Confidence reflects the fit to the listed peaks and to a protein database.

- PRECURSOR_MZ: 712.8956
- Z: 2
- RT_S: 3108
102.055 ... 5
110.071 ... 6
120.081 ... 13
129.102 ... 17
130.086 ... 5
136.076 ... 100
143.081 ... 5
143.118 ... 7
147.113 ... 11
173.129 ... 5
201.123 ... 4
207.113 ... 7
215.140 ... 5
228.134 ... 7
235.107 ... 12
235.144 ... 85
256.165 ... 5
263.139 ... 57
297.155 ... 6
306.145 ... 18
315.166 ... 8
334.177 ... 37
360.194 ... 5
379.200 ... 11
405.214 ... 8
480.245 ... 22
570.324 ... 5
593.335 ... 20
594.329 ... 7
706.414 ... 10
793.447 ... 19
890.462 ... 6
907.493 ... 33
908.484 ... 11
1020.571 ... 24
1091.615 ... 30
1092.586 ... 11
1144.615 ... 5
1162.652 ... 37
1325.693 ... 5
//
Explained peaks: 129.102 [y1-18], 130.086 [y1-17], 136.076 [immonium Y], 143.081 [int. AA], 147.113 [y1], 173.129 [int. SI-28], 201.123 [int. SI], 207.113 [int. YA-28], 215.140 [int. LT], 228.134 [int. LN], 235.107 [int. YA], 235.144 [a2], 256.165 [int. AAL], 263.139 [b2], 297.155 [int. LNS-18], 306.145 [int. YAA], 315.166 [int. LNS], 334.177 [b3], 379.200 [y3], 405.214 [b4], 480.245 [y4], 593.335 [y5], 706.414 [y6], 793.447 [y7], 890.462 [y8-17], 907.493 [y8], 1020.571 [y9], 1091.615 [y10], 1162.652 [y11]
Ranking: {"VYAALNSILTTMK": "high, 99%"}
PTMs: none; Precursor error: +1.5 ppm; Backbone bonds with an ion: 10 of 12; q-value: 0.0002; Measured neutral mass: 1423.777 Da; Stretches of unproven order: V1-Y2, T11-M12

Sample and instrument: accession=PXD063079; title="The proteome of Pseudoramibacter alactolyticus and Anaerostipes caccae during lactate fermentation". Species in the dataset: Anaerostipes caccae and Pseudoramibacter alactolyticus. Sample details: material: cells; time: mid-exponential phase. Proteins were digested with trypsin. Fragment spectra were generated by HCD and measured on Q Exactive.